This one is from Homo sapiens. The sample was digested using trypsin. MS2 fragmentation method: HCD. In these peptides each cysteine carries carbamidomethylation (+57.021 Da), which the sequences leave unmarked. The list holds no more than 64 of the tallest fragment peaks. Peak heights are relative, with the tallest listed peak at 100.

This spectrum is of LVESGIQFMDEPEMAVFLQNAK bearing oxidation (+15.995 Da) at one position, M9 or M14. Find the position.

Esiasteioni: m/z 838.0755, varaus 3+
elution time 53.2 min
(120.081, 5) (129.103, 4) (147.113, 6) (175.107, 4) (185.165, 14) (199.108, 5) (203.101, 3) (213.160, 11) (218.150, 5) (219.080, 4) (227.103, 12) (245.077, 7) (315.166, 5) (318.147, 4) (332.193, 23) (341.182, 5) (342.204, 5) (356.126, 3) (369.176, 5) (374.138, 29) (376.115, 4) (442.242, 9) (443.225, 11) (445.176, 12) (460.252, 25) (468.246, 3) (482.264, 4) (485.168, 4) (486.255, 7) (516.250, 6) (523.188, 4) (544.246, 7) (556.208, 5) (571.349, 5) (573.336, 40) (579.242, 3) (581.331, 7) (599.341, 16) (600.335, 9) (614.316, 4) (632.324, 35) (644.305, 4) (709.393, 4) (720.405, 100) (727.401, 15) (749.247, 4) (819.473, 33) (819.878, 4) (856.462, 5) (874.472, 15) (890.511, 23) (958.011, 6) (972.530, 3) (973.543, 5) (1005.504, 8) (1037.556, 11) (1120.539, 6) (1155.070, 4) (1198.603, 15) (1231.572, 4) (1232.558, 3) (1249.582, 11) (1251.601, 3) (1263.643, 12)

The peptide is LVESGIQFMDEPEM[Oxidation]AVFLQNAK, with the modification on M14. Agreement with y11++ at 632.324, y9 at 1037.556 and y11 at 1263.643 is found for M14 but not for M9.

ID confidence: 99%
Assignments: 147.113 is y1 +K; 218.150 is y2 +A; 332.193 is y3 +N; 460.252 is y4 +Q; 573.336 is y5 +L; 720.405 is y6 +F; 819.473 is y7 +V; 890.511 is y8 +A; 1037.556 is y9 +M[Oxidation]; 1263.643 is y11 +PE; 632.324 is y11++; 819.878 is y14++ +MDE; 213.160 is b2 +LV; 342.204 is b3 +E; 486.255 is b5 +SG; 599.341 is b6 +I; 727.401 is b7 +Q; 874.472 is b8 +F; 1005.504 is b9 +M; 1120.539 is b10 +D; 1249.582 is b11 +E; 129.103 is y1-H2O; 315.166 is y3-NH3; 442.242 is y4-H2O; 443.225 is y4-NH3; 973.543 is y9-CH4SO; 468.246 is b5-H2O; 581.331 is b6-H2O; 709.393 is b7-H2O; 856.462 is b8-H2O; 1231.572 is b11-H2O; 1232.558 is b11-NH3; 185.165 is a2; 571.349 is a6; 199.108 is int(EP-CO); 219.080 is int(M[Oxidation]A); 227.103 is int(EP); 245.077 is int(DE); 318.147 is int(M[Oxidation]AV); 356.126 is int(PEM[Oxidation]-H2O); 374.138 is int(PEM[Oxidation]); 376.115 is int(MDE); 445.176 is int(PEM[Oxidation]A); 523.188 is int(FMDE); 544.246 is int(PEM[Oxidation]AV); 120.081 is imm. F